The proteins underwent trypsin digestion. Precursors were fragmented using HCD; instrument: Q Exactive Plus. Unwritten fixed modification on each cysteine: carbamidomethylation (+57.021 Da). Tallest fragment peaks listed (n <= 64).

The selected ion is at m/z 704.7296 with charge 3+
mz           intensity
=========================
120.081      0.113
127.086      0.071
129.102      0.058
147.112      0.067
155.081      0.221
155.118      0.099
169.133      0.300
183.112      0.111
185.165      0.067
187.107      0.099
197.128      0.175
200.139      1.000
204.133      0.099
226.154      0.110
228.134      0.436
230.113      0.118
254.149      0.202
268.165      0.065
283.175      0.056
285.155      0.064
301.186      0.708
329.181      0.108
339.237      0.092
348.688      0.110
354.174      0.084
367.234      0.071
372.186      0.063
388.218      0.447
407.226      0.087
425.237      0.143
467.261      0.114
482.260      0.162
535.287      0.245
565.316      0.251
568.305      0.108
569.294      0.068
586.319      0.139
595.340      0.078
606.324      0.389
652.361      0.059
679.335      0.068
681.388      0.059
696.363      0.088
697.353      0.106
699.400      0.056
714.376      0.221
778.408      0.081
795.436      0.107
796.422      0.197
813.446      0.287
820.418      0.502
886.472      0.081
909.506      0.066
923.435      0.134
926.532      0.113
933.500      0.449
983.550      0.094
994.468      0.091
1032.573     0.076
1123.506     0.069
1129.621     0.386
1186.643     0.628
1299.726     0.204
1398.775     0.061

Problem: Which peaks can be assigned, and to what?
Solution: 120.08 [imm(F)]; 127.09 [int(GP-CO)]; 129.10 [y1-H2O]; 147.11 [y1]; 155.08 [int(GP)]; 169.13 [int(PV-CO)]; 187.11 [y2-NH3]; 197.13 [int(PV)]; 200.14 [a2]; 204.13 [y2]; 228.13 [b2]; 230.11 [int(TQ)]; 254.15 [int(GPV)]; 268.17 [int(IGP)]; 283.18 [y3-H2O]; 285.16 [b3]; 301.19 [y3]; 329.18 [int(TQV)]; 354.17 [b4-H2O]; 367.23 [int(VIGP)]; 372.19 [b4]; 388.22 [y4]; 425.24 [int(PVLD)]; 535.29 [y5]; 565.32 [y11(2+)]; 568.31 [b6-H2O]; 569.29 [b6-NH3]; 586.32 [b6]; 595.34 [int(PVLDVA)]; 606.32 [y6]; 696.36 [b7-H2O]; 697.35 [b7-NH3]; 714.38 [b7]; 795.44 [b8-H2O]; 796.42 [b8-NH3]; 813.45 [b8]; 820.42 [y8]; 909.51 [b9-NH3]; 926.53 [b9]; 933.50 [y9]; 983.55 [b10]; 1032.57 [y10]; 1129.62 [y11]; 1186.64 [y12]; 1299.73 [y13]

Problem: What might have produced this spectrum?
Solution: NIGSITQVIGPVLDVAFSPGK (prob. 0.99)

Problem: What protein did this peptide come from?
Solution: ATP synthase subunit beta, chloroplastic (atpB, P06284), residues 17 to 37.

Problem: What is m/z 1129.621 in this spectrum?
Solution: The peak at m/z 1129.621 comes from y11, that is, the last 11 residues (PVLDVAFSPGK), charge 1+.

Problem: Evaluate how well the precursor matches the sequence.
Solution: Taking 704.7282 as the calculated m/z, the error equals +2.0 ppm.